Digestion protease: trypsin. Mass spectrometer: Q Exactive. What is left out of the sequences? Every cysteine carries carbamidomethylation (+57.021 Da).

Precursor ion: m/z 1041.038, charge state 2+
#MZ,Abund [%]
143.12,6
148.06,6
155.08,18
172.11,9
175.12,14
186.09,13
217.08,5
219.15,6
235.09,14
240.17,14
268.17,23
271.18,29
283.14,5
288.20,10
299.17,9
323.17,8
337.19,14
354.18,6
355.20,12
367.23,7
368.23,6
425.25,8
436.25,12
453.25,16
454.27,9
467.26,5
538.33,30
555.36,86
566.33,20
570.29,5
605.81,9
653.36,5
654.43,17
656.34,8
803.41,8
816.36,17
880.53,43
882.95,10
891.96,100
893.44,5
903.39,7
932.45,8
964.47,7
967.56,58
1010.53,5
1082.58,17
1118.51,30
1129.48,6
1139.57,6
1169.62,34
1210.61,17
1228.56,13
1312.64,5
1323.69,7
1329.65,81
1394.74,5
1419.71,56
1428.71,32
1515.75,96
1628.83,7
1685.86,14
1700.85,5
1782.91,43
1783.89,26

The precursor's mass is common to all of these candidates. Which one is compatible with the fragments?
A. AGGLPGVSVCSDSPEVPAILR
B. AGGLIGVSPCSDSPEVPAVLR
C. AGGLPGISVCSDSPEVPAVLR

Candidate C. b and y ion matches: 9 for A, 13 for B and 20 for C.

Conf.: very strong
Fragment annotation: 155.08 int. PG, 175.12 y(1), 186.09 b(3), 268.17 int. GLP, 271.18 y(2)-17, 288.20 y(2), 299.17 b(4), 355.20 int. PGIS, 367.23 int. VPAV, 425.25 a(6), 453.25 b(6), 454.27 int. PGISV, 538.33 y(5)-17, 555.36 y(5), 566.33 b(7), 653.36 b(8), 654.43 y(6), 880.53 y(8), 882.95 y(17)-18(2+), 891.96 y(17)(2+), 967.56 y(9), 1082.58 y(10), 1169.62 y(11), 1329.65 y(12), 1428.71 y(13), 1515.75 y(14), 1628.83 y(15), 1685.86 y(16), 1782.91 y(17)